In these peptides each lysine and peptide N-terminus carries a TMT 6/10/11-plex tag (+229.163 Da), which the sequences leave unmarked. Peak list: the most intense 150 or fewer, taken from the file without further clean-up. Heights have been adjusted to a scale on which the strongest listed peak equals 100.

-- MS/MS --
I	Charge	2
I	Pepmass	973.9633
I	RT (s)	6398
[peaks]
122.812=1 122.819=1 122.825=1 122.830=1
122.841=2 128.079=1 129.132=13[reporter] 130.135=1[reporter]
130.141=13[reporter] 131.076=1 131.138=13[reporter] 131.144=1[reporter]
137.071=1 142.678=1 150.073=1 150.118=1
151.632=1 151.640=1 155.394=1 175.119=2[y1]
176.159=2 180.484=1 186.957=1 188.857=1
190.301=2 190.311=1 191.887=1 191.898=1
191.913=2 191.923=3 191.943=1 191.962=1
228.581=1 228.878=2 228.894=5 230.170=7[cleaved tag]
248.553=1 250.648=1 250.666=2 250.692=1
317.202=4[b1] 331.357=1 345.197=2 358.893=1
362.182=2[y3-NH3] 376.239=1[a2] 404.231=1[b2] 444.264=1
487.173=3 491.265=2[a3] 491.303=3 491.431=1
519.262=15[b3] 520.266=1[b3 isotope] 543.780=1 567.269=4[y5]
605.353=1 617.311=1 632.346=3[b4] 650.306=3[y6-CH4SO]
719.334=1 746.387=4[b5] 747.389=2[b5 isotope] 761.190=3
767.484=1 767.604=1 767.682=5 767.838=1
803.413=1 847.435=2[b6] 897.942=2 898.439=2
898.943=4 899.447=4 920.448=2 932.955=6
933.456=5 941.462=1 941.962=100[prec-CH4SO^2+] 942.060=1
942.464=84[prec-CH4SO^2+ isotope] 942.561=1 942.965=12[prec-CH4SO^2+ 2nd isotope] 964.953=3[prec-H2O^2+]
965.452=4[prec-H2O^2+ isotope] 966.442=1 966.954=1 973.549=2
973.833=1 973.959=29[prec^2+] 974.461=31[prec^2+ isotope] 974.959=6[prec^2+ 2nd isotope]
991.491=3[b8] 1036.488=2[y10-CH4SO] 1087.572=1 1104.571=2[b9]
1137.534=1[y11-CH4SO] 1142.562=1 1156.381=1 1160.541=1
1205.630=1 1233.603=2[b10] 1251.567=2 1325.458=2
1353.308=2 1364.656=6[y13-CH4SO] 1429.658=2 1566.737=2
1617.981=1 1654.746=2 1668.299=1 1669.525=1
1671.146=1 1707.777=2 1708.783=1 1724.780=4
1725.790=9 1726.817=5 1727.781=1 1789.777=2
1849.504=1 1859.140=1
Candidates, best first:
  SSDINTGSLEM[+15.9949]GMFGR (favoured, 80%)
  SSDINTGSLEMGM[+15.9949]FGR (outside chance, 20%)
The site of the modification is ambiguous.
Protein: Uncharacterized protein (BWR10_06665, A0A171J948)
Residues: 68-83
Species: Lacticaseibacillus rhamnosus

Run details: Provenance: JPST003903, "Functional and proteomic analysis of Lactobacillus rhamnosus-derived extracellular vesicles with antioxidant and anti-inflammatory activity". Derived from Lacticaseibacillus rhamnosus. Vesicles lysed in 8 M urea, reduced with DTT, alkylated with iodoacetamide, trypsin digested, C18 desalted, TMT 6-plex labelled and pooled; nano-LC on PepMap C18 50 cm, 180 min gradient, Orbitrap Exploris 480. Conditions of this sample: strain: BS-Pro-8 (KCTC 15876BP); material: bacterial vesicles (extracellular vesicles and cell-derived vesicles, pooled); method: TMT 6-plex, nano-LC C18, Orbitrap Exploris 480; tmt channels: extracellular vesicles and cell-derived vesicles. The peptides result from digestion with trypsin. Fragmentation by HCD.